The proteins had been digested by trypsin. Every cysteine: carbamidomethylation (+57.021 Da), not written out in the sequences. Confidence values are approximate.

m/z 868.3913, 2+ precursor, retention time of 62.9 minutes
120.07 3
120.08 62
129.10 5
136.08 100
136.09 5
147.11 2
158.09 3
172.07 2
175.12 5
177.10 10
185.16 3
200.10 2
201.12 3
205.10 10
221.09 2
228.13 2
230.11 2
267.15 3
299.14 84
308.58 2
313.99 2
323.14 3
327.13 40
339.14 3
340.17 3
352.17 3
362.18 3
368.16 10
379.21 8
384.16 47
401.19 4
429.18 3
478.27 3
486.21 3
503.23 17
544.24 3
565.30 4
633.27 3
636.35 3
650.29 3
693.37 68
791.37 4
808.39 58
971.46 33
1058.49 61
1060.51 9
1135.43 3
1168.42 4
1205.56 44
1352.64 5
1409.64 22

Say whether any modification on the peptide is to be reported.
Yes. What should be reported: deamidation on N8.

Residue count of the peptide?
A total of 15 residues.

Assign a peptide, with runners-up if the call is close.
YYGFFSYN[+0.9840]GASVGFR, probability 99%

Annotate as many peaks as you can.
175.12 [y1 +R], 379.21 [y3 +GF], 478.27 [y4 +V], 565.30 [y5 +S], 636.35 [y6 +A], 693.37 [y7 +G], 808.39 [y8 +N[+0.9840]], 971.46 [y9 +Y], 1058.49 [y10 +S], 1205.56 [y11 +F], 1352.64 [y12 +F], 1409.64 [y13 +G], 327.13 [b2 +YY], 384.16 [b3 +G], 158.09 [y1-NH3], 362.18 [y3-NH3], 791.37 [y8-NH3], 299.14 [a2], 177.10 [internal-GF-CO], 205.10 [internal-GF], 221.09 [internal-YG], 352.17 [internal-GFF], 368.16 [internal-YGF], 120.08 [immonium F], 136.08 [immonium Y]

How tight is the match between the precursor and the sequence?
Since the calculated m/z is 868.3912, the error works out to +0.1 ppm.